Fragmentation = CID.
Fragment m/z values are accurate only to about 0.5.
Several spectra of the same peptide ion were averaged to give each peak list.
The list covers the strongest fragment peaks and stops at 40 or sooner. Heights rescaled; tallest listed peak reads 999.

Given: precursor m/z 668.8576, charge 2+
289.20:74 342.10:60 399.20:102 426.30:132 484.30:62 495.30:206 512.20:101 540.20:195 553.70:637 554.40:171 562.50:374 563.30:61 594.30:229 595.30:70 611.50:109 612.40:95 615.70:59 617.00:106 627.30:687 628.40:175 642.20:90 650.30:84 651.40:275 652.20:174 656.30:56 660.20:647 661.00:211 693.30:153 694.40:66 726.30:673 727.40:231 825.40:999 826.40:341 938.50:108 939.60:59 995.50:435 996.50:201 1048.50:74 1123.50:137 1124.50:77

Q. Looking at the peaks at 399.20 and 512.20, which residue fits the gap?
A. Measured gap 113.00 versus residue mass 113.08: a match to leucine or isoleucine (L/I).

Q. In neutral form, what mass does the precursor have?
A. With 1.00728 as the proton mass, (m/z − 1.00728) × 2 = 1335.701 Da.

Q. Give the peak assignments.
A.
m/z 289.20: y3
m/z 426.30: y4
m/z 540.20: y5
m/z 627.30: y6
m/z 726.30: y7
m/z 825.40: y8
m/z 938.50: y9
m/z 995.50: y10
m/z 1123.50: y11
m/z 562.50: y11(2+)
m/z 342.10: b3
m/z 399.20: b4
m/z 512.20: b5
m/z 1048.50: b10
m/z 495.30: b5-17
m/z 594.30: b6-17
m/z 693.30: b7-17
m/z 484.30: a5
m/z 660.20: prec-18(2+)
m/z 595.30: b6-17+i
m/z 628.40: y6+i
m/z 694.40: b7-17+i
m/z 727.40: y7+i
m/z 826.40: y8+i
m/z 939.60: y9+i
m/z 996.50: y10+i
m/z 1124.50: y11+i

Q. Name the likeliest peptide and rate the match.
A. NVQGIVVSNHGGR 99%

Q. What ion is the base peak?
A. mz=825.40; ion=y8; description=the last 8 residues (VVSNHGGR), charge 1+